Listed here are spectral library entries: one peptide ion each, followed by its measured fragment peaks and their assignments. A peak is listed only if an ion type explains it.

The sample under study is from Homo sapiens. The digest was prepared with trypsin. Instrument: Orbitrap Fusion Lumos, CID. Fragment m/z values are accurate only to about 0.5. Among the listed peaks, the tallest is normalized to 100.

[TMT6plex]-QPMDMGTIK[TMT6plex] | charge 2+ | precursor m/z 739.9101
330.2	12	a1
358.2	37	b1
376.2	12	y1
455.3	1	b2
489.3	5	y2
558.3	1	a3
561.3	4	y8++
586.3	3	b3
590.4	3	y3
629.4	1	y4-H2O
647.5	9	y4
701.4	49	b4
702.4	4	b4 iso1
731.0	29	precursor-H2O++
760.5	1	y5-H2O
778.5	51	y5
779.4	2	y5 iso1
832.4	5	b5
875.5	1	y6-H2O
889.4	2	b6
893.5	8	y6
990.5	5	b7
1024.6	2	y7
1085.5	3	b8-H2O
1103.6	10	b8
1121.6	100	y8
1122.5	6	y8 iso1
Confidence in the match: 0.99

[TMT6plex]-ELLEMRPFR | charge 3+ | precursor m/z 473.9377
175.1	2	y1
353.8	100	y5++
359.2	5	b1
419.3	9	y3
420.3	1	y3 iso1
444.2	3	a2
501.3	4	b6++
531.4	4	y8++
558.3	2	y4-NH3
585.4	8	b3
586.3	1	b3 iso1
623.3	7	b8++
689.3	3	y5-NH3
714.4	39	b4
715.3	5	b4 iso1
Confidence in the match: 0.99

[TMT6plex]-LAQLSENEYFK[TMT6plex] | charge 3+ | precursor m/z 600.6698
362.7	2	b5-H2O++
376.3	48	y1
377.2	3	y1 iso1
414.3	3	b2
427.2	4	b6-H2O++
465.3	5	y5++
493.4	6	b7++
523.4	83	y2
529.7	2	y6++
542.4	6	b3
557.9	100	b8++
573.3	2	y7++
639.4	52	b9++
655.4	15	b4
656.5	2	b4 iso1
686.4	40	y3
687.4	6	y3 iso1
712.8	22	b10++
742.4	8	b5
815.4	4	y4
871.5	11	b6
872.5	1	b6 iso1
929.5	2	y5
985.6	2	b7
1114.6	15	b8
1115.6	4	b8 iso1
Confidence in the match: 0.99

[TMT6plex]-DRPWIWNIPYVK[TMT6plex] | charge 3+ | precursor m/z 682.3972
345.2	2	b1
368.4	13	y4++
376.2	14	y1
377.3	3	y1 iso1
475.3	17	y2
476.3	5	y2 iso1
599.3	40	b7++
638.4	12	y3
639.4	6	y3 iso1
656.3	100	b8++
735.5	86	y4
848.6	4	y5
880.4	3	b5-NH3
897.5	3	b5
962.5	2	y6
963.6	2	y6 iso1
1197.5	6	b7
1310.7	7	b8
Confidence in the match: 0.99

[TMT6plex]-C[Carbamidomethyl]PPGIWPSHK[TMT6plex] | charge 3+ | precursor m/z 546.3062
159.1	8	immonium W
257.2	30	y2++
300.6	15	y3++
349.2	100	y4++
376.2	39	y1
390.2	9	b1
442.3	43	y5++
470.8	24	b6++
510.2	7	b7-H2O++
513.2	38	y2
514.3	4	y2 iso1
540.4	40	precursor-H2O+++
600.3	23	y3
601.3	8	y3 iso1
624.5	16	y9++
631.5	9	b9++
641.3	16	b4
697.4	85	y4
698.4	8	y4 iso1
754.4	90	b5
755.4	11	b5 iso1
940.5	67	b6
941.5	13	b6 iso1
Confidence in the match: 0.99